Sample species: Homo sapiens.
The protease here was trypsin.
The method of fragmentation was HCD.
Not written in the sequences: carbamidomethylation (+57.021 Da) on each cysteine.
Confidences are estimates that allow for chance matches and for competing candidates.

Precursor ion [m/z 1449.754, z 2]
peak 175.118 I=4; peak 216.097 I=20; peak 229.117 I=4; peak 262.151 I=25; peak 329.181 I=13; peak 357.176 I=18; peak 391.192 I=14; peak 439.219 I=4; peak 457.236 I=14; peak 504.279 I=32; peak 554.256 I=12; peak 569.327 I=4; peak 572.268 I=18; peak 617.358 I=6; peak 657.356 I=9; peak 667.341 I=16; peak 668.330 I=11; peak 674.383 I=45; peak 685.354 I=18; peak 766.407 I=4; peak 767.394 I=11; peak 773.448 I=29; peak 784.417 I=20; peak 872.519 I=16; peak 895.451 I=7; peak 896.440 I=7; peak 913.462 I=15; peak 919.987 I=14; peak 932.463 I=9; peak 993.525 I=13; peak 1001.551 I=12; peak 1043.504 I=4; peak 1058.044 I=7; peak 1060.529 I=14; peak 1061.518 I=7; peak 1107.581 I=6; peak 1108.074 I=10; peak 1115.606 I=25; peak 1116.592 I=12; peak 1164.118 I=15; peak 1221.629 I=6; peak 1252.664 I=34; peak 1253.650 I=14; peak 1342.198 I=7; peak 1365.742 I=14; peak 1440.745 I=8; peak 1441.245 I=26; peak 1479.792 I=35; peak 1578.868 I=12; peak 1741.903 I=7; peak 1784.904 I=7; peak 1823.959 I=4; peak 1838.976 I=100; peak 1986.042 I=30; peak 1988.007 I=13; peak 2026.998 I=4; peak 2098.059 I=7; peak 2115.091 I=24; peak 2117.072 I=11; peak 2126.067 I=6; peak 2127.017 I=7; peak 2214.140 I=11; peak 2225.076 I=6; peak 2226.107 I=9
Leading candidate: SQLQDLVEFPYVNLHNEVVGIIESR 99%
Modifications: none | Formula: C130H204N34O41 | Theoretical neutral mass: 2897.4923 Da | Backbone bonds with an ion: 23 of 24 | From protein: Nuclear pore complex protein Nup160 (NUP160, Q12769) | Species: Homo sapiens | Order taken from the database: S1-Q2
Fragment matches: y1 = 175.118, y2 = 262.151, y3 = 391.192, y4 = 504.279, y5 = 617.358, y6 = 674.383, y7 = 773.448, y8 = 872.519, y9 = 1001.551, y10 = 1115.606, y11 = 1252.664, y12 = 1365.742, y13 = 1479.792, y14 = 1578.868, y15 = 1741.903, y16 = 1838.976, y16++ = 919.987, y17 = 1986.042, y17++ = 993.525, y18 = 2115.091, y18++ = 1058.044, y19 = 2214.140, y19++ = 1107.581, y20++ = 1164.118, y21++ = 1221.629, y23++ = 1342.198, b2 = 216.097, b3 = 329.181, b4 = 457.236, b5 = 572.268, b6 = 685.354, b7 = 784.417, b8 = 913.462, b9 = 1060.529, b17 = 2026.998, b18 = 2126.067, y6-NH3 = 657.356, y18-NH3 = 2098.059, b5-H2O = 554.256, b6-H2O = 667.341, b6-NH3 = 668.330, b7-H2O = 766.407, b7-NH3 = 767.394, b8-H2O = 895.451, b8-NH3 = 896.440, b9-NH3 = 1043.504, prec-H2O++ = 1440.745, prec-NH3++ = 1441.245, internal-DL = 229.117, internal-LQD = 357.176, y19++ iso1 = 1108.074